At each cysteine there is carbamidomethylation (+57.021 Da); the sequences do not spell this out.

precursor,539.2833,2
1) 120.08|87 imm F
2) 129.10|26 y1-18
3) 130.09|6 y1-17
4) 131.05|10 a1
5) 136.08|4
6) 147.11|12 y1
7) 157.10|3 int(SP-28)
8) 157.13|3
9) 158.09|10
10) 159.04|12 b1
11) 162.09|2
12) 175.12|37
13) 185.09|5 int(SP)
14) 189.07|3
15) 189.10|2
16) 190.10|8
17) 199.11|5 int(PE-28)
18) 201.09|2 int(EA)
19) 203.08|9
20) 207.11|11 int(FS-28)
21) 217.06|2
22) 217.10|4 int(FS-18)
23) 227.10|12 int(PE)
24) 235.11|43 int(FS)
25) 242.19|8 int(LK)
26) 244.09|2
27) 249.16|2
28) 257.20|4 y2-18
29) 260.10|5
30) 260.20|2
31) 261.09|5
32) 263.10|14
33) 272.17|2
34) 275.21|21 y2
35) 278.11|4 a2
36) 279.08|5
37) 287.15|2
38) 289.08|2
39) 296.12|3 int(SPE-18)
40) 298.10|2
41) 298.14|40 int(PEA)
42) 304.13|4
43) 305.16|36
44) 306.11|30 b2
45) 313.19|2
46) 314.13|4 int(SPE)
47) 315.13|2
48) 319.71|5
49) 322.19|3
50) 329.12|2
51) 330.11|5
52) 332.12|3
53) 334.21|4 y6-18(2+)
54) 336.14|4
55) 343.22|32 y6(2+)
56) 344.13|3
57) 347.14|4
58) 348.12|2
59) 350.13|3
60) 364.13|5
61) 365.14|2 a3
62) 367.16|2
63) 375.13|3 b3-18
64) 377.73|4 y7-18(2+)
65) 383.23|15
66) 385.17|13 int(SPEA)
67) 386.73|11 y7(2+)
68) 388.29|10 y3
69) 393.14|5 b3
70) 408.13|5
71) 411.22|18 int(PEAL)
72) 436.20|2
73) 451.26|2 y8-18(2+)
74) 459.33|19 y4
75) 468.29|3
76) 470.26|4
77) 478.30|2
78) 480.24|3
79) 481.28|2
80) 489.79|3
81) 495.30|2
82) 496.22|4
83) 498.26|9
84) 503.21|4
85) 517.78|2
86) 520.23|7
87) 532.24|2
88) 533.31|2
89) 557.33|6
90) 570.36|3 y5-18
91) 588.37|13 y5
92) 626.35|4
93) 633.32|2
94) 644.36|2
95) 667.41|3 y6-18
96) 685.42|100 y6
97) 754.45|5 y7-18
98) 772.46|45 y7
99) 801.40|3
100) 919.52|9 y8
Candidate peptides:
1) [Carbamyl]-DFSPEALKK (prob. 99%)
Precursor mass error: +1.7 ppm
Intensity explained: 69%
Protein match: Eukaryotic translation initiation factor 3 subunit H (EIF3H, O15372)
Location: 181-189
Organism: Homo sapiens
Observed mass: 1076.552 Da
Stretches of unproven order: none

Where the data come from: Material from Homo sapiens was analysed. Sample conditions: clinical group: histologically normal; time: adult; material: CD4+ T cells; extract: basic reversed-phase peptide fractionation; method: basic reversed-phase fractionation, LTQ Orbitrap Elite; fraction: 17. Proteolytic enzyme: trypsin. Method used for fragmentation: HCD.